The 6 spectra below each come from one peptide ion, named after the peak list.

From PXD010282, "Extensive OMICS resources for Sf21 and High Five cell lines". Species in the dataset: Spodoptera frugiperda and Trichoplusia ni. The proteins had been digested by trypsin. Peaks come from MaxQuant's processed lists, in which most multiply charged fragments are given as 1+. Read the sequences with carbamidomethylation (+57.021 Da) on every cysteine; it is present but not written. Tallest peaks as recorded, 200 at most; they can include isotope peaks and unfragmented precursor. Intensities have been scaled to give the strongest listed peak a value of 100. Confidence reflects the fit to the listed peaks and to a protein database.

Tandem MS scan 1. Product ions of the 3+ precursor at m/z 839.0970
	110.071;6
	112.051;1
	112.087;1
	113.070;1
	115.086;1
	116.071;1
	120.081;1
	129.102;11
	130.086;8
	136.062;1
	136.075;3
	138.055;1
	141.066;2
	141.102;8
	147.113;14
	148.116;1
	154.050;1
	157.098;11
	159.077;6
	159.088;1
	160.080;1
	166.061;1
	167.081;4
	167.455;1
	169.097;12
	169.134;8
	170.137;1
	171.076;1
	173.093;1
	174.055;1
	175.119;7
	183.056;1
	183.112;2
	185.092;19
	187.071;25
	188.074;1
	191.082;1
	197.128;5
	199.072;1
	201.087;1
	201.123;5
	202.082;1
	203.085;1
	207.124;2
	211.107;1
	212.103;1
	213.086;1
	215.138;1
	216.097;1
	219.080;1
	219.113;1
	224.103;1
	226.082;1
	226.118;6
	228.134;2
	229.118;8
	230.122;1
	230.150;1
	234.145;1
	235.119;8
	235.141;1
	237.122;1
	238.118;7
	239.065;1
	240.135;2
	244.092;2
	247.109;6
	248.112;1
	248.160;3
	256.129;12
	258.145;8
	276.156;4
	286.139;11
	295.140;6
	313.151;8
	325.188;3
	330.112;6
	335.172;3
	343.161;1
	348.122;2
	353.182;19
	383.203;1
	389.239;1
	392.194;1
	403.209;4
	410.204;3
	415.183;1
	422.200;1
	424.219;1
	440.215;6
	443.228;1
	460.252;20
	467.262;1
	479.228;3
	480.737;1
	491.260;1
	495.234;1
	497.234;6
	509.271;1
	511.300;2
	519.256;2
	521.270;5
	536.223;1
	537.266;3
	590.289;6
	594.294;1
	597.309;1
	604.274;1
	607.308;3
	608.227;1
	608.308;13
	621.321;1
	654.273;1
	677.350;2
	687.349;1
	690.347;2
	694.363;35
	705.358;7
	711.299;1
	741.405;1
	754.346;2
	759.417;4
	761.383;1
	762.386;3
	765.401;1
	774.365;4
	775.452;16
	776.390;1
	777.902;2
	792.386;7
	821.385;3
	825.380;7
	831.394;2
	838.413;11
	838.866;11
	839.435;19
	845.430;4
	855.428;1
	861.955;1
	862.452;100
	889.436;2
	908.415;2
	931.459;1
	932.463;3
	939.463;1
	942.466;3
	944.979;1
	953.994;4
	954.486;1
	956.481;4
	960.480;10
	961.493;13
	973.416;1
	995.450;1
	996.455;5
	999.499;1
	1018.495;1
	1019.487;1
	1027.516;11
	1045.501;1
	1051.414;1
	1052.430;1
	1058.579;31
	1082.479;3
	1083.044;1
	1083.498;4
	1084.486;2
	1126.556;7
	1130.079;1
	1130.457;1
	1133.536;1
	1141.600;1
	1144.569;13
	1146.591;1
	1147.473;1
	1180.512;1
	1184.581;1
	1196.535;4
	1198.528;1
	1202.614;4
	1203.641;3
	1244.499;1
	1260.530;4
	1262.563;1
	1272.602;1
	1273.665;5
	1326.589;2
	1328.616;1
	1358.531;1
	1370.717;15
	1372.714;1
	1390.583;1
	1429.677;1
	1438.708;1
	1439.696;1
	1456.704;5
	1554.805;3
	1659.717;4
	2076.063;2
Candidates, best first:
1) SPAPSPAPSPAPSPAGSPVPAPHPTSR as its M+1 isotope (0.90)
2) PSAPSPAPSPAPSPAGSPVPAPHPTSR as its M+1 isotope (0.10)
Two adjacent residues could be the other way round.
PTMs: none
Bonds covered: 19 of 26
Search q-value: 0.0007
From protein: Uncharacterized protein LOC118280965 isoform X1 (LOC118280965, A0A9R0E107)
Position in protein: 533-559
Peak identities, taking the likeliest candidate: 110.071: Imm-H, 112.087: Imm-R-NH3, 141.102: internal PA-CO, 157.098: a2, 167.081: b2-H2O, 169.097: internal PA, 169.134: internal PV-CO, 170.137: internal PV-CO M+1, 175.119: y1, 185.092: b2, 197.128: internal PV, 207.124: internal PH-CO, 216.097: internal AGS, 226.118: internal PAG, 228.134: a3, 235.119: internal PH, 238.118: b3-H2O, 256.129: b3, 286.139: internal PTS, 313.151: internal SPAG, 325.188: a4, 335.172: b4-H2O, 353.182: b4, 383.203: y7 2+, 403.209: internal PAPH, 410.204: internal PSPAG, 422.200: b5-H2O, 440.215: b5, 443.228: y4-NH3, 460.252: y4, 497.234: internal PSPAGS, 509.271: a6, 519.256: b6-H2O, 521.270: internal PAPSPA, 537.266: b6, 590.289: b7-H2O, 597.309: y5, 608.308: b7, 677.350: y14-NH3 2+, 687.349: b8-H2O, 694.363: y6, 705.358: b8, 765.401: y7, 777.902: y16 2+, 792.386: b9, 845.430: y8-NH3, 861.955: y18 2+, 862.452: y8, 889.436: b10, 942.466: b11-H2O, 944.979: y20-H2O 2+, 953.994: y20 2+, 960.480: b11, 1058.579: y10, 1126.556: b13-H2O, 1130.079: y24 2+, 1144.569: b13, 1273.665: y13, 1370.717: y14, 1438.708: b17-H2O, 1456.704: b17, 1554.805: y16

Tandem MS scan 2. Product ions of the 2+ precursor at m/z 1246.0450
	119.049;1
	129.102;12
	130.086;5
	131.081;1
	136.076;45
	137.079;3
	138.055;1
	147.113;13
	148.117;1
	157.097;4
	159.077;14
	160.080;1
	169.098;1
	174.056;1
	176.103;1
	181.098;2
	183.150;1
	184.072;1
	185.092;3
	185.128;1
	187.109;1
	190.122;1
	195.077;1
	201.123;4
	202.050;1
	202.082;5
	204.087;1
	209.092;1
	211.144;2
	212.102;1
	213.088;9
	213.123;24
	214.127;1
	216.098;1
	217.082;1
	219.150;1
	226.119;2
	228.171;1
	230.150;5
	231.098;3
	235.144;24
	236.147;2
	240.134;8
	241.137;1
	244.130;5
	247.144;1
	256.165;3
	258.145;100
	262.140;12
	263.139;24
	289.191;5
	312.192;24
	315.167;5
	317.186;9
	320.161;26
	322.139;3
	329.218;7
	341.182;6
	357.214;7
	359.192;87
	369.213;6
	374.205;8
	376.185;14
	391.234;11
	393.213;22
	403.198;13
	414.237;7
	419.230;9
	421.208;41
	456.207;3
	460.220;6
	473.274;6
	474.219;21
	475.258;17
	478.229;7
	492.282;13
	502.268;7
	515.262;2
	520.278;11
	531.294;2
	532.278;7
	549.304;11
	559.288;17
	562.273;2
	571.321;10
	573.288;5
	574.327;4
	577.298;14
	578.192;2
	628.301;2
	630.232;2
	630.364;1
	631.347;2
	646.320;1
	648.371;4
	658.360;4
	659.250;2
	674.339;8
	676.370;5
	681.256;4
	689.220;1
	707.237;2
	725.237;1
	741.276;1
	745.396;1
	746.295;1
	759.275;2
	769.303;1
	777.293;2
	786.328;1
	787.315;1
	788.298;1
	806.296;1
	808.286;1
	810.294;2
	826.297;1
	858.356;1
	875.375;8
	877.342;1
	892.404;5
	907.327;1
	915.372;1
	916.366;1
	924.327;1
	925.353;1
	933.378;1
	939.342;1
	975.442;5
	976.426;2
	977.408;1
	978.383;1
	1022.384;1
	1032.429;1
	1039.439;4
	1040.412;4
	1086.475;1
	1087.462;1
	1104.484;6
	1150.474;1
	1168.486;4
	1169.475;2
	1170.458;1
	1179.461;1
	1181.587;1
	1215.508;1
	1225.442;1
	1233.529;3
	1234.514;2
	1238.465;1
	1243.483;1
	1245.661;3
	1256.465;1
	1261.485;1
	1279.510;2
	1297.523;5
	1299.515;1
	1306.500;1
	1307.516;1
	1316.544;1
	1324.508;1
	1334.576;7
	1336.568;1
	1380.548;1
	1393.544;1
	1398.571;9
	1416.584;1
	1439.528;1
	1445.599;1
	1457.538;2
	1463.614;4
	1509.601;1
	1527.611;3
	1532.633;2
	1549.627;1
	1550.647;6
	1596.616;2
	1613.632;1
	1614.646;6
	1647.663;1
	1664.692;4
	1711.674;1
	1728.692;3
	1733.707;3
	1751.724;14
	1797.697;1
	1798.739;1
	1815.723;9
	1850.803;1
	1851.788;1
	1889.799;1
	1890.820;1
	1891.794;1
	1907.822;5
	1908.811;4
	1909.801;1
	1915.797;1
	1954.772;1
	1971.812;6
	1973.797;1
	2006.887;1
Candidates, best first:
1) TGVYVGVSNSETEEM(+15.99)W(+31.99)TVDPDK (0.90)
PTMs: oxidation on M15 and dioxidation on W16
Error: +0.4 ppm
Bonds covered: 20 of 21
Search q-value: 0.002
Peak identities: 129.102: y1-H2O, 130.086: y1-NH3, 131.081: a2, 136.076: Imm-Y, 137.079: Imm-Y M+1, 147.113: y1, 148.117: y1 M+1, 157.097: internal GV, 159.077: b2, 160.080: b2 M+1, 169.098: internal VS-H2O, 184.072: internal SN-H2O, 185.092: internal DP-CO, 187.109: internal VS, 201.123: internal TV, 202.082: internal SN, 213.088: internal DP, 217.082: internal SE, 230.150: a3, 231.098: internal ET, 235.144: internal VY-CO, 236.147: internal VY-CO M+1, 240.134: b3-H2O, 241.137: b3-H2O M+1, 244.130: y2-H2O, 256.165: internal VGV, 258.145: b3, 262.140: y2, 263.139: internal VY, 320.161: internal GVY, 341.182: y3-H2O, 359.192: y3, 393.213: a4, 403.198: b4-H2O, 419.230: internal GVYV, 421.208: b4, 456.207: y4-H2O, 474.219: y4, 492.282: a5, 502.268: b5-H2O, 520.278: b5, 549.304: a6, 559.288: b6-H2O, 573.288: y5, 577.298: b6, 648.371: a7, 658.360: b7-H2O, 674.339: y6, 676.370: b7, 875.375: y7-NH3, 892.404: y7, 975.442: y8-CH4SO, 977.408: y17-H2O 2+, 1039.439: y8, 1104.484: y9-CH4SO, 1150.474: y9-H2O, 1168.486: y9, 1233.529: y10-CH4SO, 1279.510: y10-H2O, 1297.523: y10, 1334.576: y11-CH4SO, 1398.571: y11, 1463.614: y12-CH4SO, 1509.601: y12-H2O, 1527.611: y12, 1550.647: y13-CH4SO, 1614.646: y13, 1664.692: y14-CH4SO, 1711.674: y14-NH3, 1728.692: y14, 1751.724: y15-CH4SO, 1797.697: y15-H2O, 1815.723: y15, 1850.803: y16-CH4SO, 1907.822: y17-CH4SO, 1908.811: y17-CH4SO M+1, 1909.801: y17-CH4SO M+2, 1954.772: y17-NH3, 1971.812: y17, 2006.887: y18-CH4SO

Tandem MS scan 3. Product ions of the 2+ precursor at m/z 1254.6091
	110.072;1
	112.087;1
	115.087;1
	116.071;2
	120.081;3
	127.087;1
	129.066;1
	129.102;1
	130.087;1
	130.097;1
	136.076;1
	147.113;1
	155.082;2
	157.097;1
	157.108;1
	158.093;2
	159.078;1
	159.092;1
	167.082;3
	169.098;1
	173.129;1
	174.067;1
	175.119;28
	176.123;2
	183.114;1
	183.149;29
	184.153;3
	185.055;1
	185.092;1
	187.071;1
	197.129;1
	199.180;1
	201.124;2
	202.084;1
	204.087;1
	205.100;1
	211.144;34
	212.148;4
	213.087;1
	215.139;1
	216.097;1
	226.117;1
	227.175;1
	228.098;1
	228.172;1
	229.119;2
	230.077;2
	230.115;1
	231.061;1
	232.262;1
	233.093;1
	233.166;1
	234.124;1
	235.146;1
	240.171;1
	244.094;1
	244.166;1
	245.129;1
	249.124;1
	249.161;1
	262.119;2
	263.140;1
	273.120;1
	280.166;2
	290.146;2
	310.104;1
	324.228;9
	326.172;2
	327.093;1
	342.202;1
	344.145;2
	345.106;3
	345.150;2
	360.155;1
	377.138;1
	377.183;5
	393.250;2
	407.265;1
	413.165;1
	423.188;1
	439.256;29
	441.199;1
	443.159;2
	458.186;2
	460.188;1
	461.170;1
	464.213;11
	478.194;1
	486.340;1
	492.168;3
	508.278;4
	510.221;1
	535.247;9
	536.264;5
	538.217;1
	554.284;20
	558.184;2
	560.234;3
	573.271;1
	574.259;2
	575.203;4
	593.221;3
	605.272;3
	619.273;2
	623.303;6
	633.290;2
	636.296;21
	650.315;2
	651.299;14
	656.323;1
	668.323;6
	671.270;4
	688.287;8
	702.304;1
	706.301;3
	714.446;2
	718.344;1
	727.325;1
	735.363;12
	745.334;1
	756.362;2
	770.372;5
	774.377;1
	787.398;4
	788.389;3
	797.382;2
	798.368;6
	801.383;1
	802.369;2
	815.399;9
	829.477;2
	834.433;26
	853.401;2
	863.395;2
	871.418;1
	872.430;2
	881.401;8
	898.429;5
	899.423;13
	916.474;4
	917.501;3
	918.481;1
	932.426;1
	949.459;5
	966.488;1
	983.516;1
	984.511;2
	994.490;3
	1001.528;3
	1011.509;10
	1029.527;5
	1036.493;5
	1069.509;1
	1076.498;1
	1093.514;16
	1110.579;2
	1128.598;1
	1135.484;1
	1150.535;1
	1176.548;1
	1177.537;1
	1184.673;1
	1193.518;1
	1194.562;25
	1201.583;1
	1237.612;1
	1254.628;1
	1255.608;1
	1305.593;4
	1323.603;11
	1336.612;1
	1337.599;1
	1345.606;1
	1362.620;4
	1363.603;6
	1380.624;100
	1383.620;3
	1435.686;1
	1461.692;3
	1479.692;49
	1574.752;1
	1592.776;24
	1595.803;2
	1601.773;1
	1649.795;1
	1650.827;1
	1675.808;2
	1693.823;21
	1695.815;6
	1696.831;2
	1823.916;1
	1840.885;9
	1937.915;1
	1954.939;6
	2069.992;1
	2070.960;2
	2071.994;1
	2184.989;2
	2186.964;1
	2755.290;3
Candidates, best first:
1) PLLDDNFTLVGETGSDVVTASSDR (0.99)
PTMs: none
Error: +0.4 ppm
Bonds covered: 22 of 23
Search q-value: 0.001
Peak identities: 112.087: Imm-R-NH3, 120.081: Imm-F, 129.102: internal VG-CO, 157.097: internal VG, 157.108: y1-H2O, 158.093: y1-NH3, 159.078: internal TG, 173.129: internal VT-CO, 175.119: y1, 176.123: y1 M+1, 183.114: internal VT-H2O, 183.149: a2, 184.153: a2 M+1, 187.071: internal GE, 197.129: internal TL-H2O, 199.180: internal LL-CO, 201.124: internal VT, 202.084: internal DN-CO, 211.144: b2, 212.148: b2 M+1, 215.139: internal TL, 227.175: internal LL, 229.119: internal LD, 230.077: internal DN, 231.061: internal DD, 234.124: internal NF-CO, 249.124: internal FT, 262.119: internal NF, 273.120: y2-NH3, 290.146: y2, 324.228: b3, 342.202: internal LLD, 344.145: internal LDD, 345.106: internal DDN, 360.155: y3-NH3, 377.183: y3, 439.256: b4, 458.186: internal LDDN, 464.213: y4, 478.194: internal DNFT, 535.247: y5, 554.284: b5, 619.273: y6-NH3, 636.296: y6, 650.315: b6-H2O, 651.299: b6-NH3, 668.323: b6, 718.344: y7-NH3, 735.363: y7, 787.398: a7, 797.382: b7-H2O, 798.368: b7-NH3, 815.399: b7, 834.433: y8, 898.429: b8-H2O, 899.423: b8-NH3, 932.426: y9-NH3, 949.459: y9, 1001.528: a9, 1011.509: b9-H2O, 1029.527: b9, 1036.493: y10, 1093.514: y11, 1110.579: b10-H2O, 1128.598: b10, 1176.548: y12-H2O, 1177.537: y12-NH3, 1194.562: y12, 1305.593: y13-H2O, 1323.603: y13, 1362.620: y14-H2O, 1363.603: y14-NH3, 1380.624: y14, 1461.692: y15-H2O, 1479.692: y15, 1592.776: y16, 1675.808: y17-H2O, 1693.823: y17, 1840.885: y18, 1937.915: y19-NH3, 1954.939: y19, 2184.989: y21

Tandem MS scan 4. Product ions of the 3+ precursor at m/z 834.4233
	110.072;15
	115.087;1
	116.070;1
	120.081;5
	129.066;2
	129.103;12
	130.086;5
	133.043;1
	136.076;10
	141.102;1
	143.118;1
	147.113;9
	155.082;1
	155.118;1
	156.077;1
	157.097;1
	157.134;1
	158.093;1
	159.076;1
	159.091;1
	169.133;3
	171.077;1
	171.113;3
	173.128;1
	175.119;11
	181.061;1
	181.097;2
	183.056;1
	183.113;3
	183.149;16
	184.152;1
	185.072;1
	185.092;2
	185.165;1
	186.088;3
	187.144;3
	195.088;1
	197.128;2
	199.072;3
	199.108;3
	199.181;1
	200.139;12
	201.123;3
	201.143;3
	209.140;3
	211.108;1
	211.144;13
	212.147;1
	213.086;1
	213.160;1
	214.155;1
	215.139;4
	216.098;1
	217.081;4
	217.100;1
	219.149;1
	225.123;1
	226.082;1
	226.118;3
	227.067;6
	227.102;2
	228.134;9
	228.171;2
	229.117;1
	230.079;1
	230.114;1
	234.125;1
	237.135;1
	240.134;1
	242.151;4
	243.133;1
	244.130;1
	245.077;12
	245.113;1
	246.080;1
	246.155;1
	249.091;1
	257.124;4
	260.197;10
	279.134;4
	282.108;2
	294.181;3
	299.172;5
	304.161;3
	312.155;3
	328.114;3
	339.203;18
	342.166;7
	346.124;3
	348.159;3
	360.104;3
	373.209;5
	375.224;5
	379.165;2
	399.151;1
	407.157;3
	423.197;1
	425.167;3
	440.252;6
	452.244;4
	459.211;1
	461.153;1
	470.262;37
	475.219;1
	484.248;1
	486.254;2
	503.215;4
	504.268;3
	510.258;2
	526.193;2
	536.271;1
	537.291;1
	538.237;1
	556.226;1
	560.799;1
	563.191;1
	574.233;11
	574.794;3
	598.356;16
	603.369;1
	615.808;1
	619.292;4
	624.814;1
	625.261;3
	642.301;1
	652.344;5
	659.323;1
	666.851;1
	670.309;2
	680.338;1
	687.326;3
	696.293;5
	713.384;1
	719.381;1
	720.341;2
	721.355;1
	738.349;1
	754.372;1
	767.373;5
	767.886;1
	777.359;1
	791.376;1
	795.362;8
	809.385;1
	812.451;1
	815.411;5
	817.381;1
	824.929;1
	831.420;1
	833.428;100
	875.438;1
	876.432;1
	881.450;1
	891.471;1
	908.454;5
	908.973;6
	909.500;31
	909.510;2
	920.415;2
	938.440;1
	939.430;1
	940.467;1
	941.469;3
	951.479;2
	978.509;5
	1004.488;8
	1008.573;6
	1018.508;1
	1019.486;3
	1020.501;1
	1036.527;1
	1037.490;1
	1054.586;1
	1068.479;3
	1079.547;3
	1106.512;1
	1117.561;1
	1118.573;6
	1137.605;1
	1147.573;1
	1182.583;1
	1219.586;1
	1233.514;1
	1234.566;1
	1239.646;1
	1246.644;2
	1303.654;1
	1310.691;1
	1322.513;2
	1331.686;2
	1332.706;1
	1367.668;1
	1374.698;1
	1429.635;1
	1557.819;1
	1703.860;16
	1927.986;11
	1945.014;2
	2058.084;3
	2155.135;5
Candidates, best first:
1) EDTPLQLGLSN(+0.98)GHEVPVDKPPEK as its M+1 isotope (0.90)
PTMs: deamidation on N11
Bonds covered: 17 of 22
From protein: SH3 domain-containing kinase-binding protein 1 isoform X1 (LOC118268488, A0A9R0D3I5)
Position in protein: 413-435
Peak identities: 110.072: Imm-H, 129.103: y1-H2O, 130.086: y1-NH3, 147.113: y1, 217.081: a2, 227.067: b2-H2O, 245.077: b2, 246.080: b2 M+1, 299.172: internal QLG, 312.155: internal PVD, 328.114: b3-H2O, 339.203: internal PLQ, 346.124: b3, 373.209: y3, 423.197: internal GHEV, 425.167: b4-H2O, 440.252: internal TPLQ, 470.262: y4, 560.799: y10-NH3 2+, 598.356: y5, 713.384: y6, 767.373: y14 2+, 812.451: y7, 815.411: y15-NH3 2+, 908.973: y17 2+, 909.500: y8, 1008.573: y9, 1036.527: b10-H2O, 1137.605: y10, 1331.686: y12, 1703.860: y16, 1927.986: y18-NH3, 1945.014: y18, 2058.084: y19, 2155.135: y20

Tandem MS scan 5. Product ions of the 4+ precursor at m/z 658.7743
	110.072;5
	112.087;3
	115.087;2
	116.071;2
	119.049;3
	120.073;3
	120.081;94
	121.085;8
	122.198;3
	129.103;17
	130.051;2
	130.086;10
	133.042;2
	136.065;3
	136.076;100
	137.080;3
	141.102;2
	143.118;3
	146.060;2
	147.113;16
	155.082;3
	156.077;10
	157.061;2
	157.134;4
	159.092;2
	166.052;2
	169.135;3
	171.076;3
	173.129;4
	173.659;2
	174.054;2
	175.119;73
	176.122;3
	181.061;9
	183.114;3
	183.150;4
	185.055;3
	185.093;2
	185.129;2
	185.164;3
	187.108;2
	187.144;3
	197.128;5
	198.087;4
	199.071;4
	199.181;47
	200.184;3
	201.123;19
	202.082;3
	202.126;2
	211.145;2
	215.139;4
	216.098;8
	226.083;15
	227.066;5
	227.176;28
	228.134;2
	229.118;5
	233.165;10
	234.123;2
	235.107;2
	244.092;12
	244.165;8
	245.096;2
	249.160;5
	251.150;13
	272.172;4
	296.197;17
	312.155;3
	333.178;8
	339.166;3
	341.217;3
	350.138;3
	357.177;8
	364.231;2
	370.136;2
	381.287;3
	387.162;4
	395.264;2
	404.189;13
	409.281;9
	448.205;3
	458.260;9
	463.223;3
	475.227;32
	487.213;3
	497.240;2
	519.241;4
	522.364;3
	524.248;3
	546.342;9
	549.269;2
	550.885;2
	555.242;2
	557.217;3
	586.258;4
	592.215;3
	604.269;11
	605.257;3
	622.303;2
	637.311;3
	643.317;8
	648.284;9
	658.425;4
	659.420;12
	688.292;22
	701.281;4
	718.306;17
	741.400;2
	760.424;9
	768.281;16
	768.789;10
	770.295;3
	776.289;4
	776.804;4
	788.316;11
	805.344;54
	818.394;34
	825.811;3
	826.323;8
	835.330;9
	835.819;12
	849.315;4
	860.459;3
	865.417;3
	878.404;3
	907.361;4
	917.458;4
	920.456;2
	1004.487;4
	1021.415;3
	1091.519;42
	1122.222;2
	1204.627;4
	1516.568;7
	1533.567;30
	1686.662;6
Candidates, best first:
1) QDIFSDLYTNDSNYISNEANDR + a calcium ion in place of two protons (+37.947 Da) (site open) (0.90)
Peak identities: 112.087: Imm-R-NH3, 120.081: Imm-F, 121.085: Imm-F M+1, 136.076: Imm-Y, 137.080: Imm-Y M+1, 173.129: internal IS-CO, 175.119: y1, 176.122: y1 M+1, 183.114: internal IS-H2O, 201.123: internal IS, 202.082: internal SN, 202.126: internal IS M+1, 216.098: a2, 226.083: b2-H2O, 227.066: b2-NH3, 229.118: internal DI, 235.107: internal FS, 244.092: b2, 245.096: b2 M+1, 339.166: b3-H2O, 357.177: b3, 387.162: y3-NH3, 404.189: y3, 463.223: internal DIFS, 475.227: y4, 586.258: y5-H2O, 604.269: y5, 688.292: b6-H2O, 701.281: y6-NH3, 718.306: y6, 788.316: y7-NH3, 805.344: y7, 1021.415: y17 2+

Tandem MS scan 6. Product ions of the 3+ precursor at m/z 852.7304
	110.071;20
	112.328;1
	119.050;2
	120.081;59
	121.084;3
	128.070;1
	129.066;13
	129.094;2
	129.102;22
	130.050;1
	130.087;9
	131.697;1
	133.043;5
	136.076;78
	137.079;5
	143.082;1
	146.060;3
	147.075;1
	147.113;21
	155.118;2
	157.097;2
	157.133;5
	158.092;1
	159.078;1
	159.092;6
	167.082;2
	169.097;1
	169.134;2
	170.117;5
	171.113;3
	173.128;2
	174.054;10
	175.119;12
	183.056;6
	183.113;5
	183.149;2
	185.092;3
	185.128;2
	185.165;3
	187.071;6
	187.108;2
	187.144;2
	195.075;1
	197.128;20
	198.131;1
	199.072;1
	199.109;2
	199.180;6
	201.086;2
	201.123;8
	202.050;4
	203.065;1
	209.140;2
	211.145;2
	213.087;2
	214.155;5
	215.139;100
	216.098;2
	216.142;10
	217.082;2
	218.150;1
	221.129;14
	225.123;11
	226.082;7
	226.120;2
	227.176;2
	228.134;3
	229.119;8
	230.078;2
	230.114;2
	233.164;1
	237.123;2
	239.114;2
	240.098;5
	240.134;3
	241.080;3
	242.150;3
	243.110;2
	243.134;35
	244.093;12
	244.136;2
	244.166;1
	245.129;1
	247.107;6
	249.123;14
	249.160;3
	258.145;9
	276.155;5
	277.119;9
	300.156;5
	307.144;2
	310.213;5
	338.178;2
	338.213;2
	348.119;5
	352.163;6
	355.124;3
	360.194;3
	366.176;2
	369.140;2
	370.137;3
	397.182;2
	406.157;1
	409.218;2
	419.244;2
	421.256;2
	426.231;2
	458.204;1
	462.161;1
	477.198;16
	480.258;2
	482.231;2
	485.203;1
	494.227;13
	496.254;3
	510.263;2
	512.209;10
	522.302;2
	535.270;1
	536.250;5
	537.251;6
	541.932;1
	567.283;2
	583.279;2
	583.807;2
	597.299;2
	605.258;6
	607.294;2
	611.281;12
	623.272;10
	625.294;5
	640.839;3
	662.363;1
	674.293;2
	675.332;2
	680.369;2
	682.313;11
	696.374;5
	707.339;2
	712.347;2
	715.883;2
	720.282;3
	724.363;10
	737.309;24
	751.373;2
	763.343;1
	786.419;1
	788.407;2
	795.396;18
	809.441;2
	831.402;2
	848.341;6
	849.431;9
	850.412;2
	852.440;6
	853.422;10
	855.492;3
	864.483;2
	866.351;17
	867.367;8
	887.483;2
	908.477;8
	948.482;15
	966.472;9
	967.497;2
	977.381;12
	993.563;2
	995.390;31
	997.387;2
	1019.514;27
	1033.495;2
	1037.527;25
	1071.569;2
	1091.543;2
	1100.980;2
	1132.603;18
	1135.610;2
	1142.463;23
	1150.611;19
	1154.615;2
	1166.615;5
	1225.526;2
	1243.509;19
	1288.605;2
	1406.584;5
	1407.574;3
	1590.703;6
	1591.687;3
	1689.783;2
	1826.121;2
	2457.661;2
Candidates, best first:
1) EIIDSATHVALYTFEENEW(+31.99)EK (0.90)
PTMs: dioxidation on W19
Error: -0.4 ppm
Bonds covered: 14 of 20
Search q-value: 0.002
Peak identities: 110.071: Imm-H, 120.081: Imm-F, 121.084: Imm-F M+1, 129.102: y1-H2O, 130.087: y1-NH3, 136.076: Imm-Y, 137.079: Imm-Y M+1, 147.113: y1, 157.133: internal AL-CO, 159.078: internal SA, 159.092: Imm-W, 171.113: internal VA, 185.128: internal AL, 199.180: internal II-CO, 201.123: internal ID-CO, 203.065: internal DS, 215.139: a2, 216.098: internal EN-CO, 216.142: a2 M+1, 221.129: internal TF-CO, 225.123: b2-H2O, 226.082: internal EN-H2O, 227.176: internal II, 229.119: internal ID, 239.114: internal TH, 243.134: b2, 244.093: internal EN, 244.136: b2 M+1, 249.123: internal TF, 258.145: y2-H2O, 276.155: y2, 277.119: internal FE, 348.119: internal EW(+31.99), 397.182: internal SATH, 409.218: internal ATHV, 421.256: internal HVAL, 462.161: internal NEW(+31.99), 477.198: y3-NH3, 494.227: y3, 510.263: b10-H2O 2+, 605.258: y4-H2O, 623.272: y4, 712.347: b7-H2O, 720.282: y5-NH3, 737.309: y5, 848.341: y6-H2O, 866.351: y6, 948.482: b9-H2O, 977.381: y7-H2O, 995.390: y7, 1019.514: b10-H2O, 1037.527: b10, 1100.980: y18 2+, 1132.603: b11-H2O, 1142.463: y8, 1150.611: b11, 1243.509: y9, 1406.584: y10, 1590.703: y12